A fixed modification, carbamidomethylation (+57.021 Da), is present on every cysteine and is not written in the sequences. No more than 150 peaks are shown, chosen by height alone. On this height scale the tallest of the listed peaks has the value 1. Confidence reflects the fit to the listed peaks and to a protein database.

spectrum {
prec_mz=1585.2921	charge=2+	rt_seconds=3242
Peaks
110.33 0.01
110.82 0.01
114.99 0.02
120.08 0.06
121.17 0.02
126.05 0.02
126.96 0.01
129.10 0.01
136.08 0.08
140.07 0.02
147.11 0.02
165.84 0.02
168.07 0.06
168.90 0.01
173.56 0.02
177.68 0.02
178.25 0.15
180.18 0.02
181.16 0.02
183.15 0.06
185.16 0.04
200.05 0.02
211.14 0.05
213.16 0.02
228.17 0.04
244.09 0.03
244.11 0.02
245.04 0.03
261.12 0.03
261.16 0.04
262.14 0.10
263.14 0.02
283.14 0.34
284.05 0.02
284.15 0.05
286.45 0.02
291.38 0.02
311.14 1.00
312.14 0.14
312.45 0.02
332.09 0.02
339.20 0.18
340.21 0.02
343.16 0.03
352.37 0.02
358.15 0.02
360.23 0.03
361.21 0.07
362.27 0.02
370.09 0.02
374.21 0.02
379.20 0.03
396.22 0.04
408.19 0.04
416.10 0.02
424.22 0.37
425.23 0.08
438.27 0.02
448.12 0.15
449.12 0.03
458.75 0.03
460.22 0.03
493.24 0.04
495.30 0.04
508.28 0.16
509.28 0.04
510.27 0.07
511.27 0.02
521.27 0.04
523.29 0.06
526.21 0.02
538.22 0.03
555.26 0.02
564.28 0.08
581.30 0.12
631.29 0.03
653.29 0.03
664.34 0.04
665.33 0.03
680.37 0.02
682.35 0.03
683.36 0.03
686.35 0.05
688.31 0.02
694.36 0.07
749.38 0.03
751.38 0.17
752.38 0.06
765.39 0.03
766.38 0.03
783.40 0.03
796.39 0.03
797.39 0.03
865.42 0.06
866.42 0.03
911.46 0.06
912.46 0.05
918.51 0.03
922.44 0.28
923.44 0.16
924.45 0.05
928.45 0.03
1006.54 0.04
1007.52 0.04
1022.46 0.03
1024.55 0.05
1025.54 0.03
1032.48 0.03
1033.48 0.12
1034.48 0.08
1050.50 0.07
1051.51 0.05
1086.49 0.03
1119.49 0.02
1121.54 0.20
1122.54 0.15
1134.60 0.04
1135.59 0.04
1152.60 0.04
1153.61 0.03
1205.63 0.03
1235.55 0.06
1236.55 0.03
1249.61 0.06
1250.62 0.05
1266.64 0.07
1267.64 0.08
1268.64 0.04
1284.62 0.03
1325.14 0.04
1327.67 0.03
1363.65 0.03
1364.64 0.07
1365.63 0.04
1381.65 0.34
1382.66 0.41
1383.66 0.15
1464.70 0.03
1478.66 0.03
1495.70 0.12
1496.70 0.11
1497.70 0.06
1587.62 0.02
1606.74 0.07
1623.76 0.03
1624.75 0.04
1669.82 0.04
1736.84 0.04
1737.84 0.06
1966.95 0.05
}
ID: YFIVPLQGNATTQLQNPYAQGNGWFVDK
Conf.: firm
Formula: C147H213N37O42; Monoisotopic mass: 3168.5669 Da; Matched intensity: 68%; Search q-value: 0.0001; Order not shown by the fragments: Y1-F2, P5-G8, N9-Q13, P17-Y18
Peak labels:
120.08: imm F
129.10: y(1)-H2O
136.08: imm Y
147.11: y(1)
183.15: int(PL-CO)
185.16: int(IV-CO)
211.14: int(PL)
213.16: int(IV)
244.11: int(GW)
261.12: int(PY)
261.16: int(FI)
262.14: y(2)
283.14: a(2)
284.15: a(2) M+1
311.14: b(2)
312.14: b(2) M+1
339.20: int(PLQ)
340.21: int(PLQ) M+1
358.15: int(NGW)
360.23: int(FIV)
361.21: y(3)
396.22: a(3)
424.22: b(3)
425.23: b(3) M+1
438.27: int(VPLQ)
460.22: int(PYAQ)
495.30: a(4)
508.28: y(4)
509.28: y(4) M+1
510.27: int(PLQGN)
511.27: int(PLQGN) M+1
523.29: b(4)
581.30: int(PLQGNA)
631.29: int(PYAQGN)
694.36: y(5)
751.38: y(6)
752.38: y(6) M+1
865.42: y(7)
866.42: y(7) M+1
918.51: b(8)
922.44: y(8)
923.44: y(8) M+1
924.45: y(8) M+2
1032.48: y(9)-H2O
1033.48: y(9)-NH3
1034.48: y(9)-NH3 M+1
1050.50: y(9)
1051.51: y(9) M+1
1121.54: y(10)
1122.54: y(10) M+1
1363.65: y(12)-H2O
1381.65: y(12)
1382.66: y(12) M+1
1383.66: y(12) M+2
1478.66: y(13)-NH3
1495.70: y(13)
1496.70: y(13) M+1
1497.70: y(13) M+2
1606.74: y(14)-NH3
1623.76: y(14)
1624.75: y(14) M+1
1736.84: y(15)
1737.84: y(15) M+1

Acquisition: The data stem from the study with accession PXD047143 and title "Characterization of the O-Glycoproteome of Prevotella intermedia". The specimen is from Prevotella intermedia ATCC 25611 = DSM 20706. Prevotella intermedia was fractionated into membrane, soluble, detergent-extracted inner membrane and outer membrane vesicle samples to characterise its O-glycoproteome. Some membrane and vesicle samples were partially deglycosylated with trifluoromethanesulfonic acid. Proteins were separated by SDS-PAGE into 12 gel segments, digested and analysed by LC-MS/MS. Sample conditions: strain: ATCC 25611. The protease used was trypsin. Spectra from Orbitrap Fusion Lumos.